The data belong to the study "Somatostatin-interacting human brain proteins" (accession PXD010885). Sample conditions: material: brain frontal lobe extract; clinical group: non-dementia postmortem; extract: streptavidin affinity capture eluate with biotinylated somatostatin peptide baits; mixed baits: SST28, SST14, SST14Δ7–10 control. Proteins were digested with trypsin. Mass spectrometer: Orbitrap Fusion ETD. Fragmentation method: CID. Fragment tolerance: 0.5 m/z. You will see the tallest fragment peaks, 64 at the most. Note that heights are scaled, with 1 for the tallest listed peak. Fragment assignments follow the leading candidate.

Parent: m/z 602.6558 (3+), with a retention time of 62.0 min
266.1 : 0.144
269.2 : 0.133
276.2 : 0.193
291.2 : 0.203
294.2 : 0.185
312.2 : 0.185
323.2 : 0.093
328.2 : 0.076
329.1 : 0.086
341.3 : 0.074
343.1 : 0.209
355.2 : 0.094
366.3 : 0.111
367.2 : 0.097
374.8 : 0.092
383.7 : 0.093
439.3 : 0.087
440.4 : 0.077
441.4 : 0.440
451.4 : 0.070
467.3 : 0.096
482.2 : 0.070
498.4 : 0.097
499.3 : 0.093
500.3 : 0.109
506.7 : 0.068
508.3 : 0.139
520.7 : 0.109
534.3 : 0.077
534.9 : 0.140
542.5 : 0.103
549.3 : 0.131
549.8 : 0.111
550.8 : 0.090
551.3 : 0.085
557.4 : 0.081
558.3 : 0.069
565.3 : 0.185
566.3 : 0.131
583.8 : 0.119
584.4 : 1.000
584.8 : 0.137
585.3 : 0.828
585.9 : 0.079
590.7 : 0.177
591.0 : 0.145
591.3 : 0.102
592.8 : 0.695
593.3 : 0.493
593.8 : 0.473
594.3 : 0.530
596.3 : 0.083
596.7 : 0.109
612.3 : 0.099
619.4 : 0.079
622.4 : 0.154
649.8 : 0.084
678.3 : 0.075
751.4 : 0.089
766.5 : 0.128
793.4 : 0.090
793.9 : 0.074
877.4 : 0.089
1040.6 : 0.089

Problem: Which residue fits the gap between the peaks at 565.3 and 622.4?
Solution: The residue matching the gap of 57.1 is glycine (G), residue mass 57.0.

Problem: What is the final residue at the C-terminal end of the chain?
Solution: K = lysine.

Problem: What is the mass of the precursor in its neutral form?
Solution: Using (m/z − 1.00728) × 3, the mass is 1804.946 Da.

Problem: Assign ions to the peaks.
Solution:
- 451.4: y1
- 508.3: y2
- 565.3: y3
- 622.4: y4
- 766.5: y6
- 383.7: y6^2
- 594.3: y11^2
- 619.4: b4
- 877.4: b8
- 439.3: b8^2
- 1040.6: b9
- 520.7: b9^2
- 549.3: b10^2
- 592.8: b11^2
- 649.8: b13^2

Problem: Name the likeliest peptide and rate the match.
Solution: {"[iTRAQ8plex]-GGSISGGGYGSGGGK[iTRAQ8plex]": "99%"}

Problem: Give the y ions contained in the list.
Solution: y1, y2, y3, y4, y6 and y11.

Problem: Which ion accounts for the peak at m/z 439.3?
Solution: Ion: b8^2. m/z: 439.3. Corresponds to the first 8 residues (GGSISGGG), charge 2+.

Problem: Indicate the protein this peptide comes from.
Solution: Keratin, type II cytoskeletal 2 epidermal (KRT2, P35908), residues 581 to 595.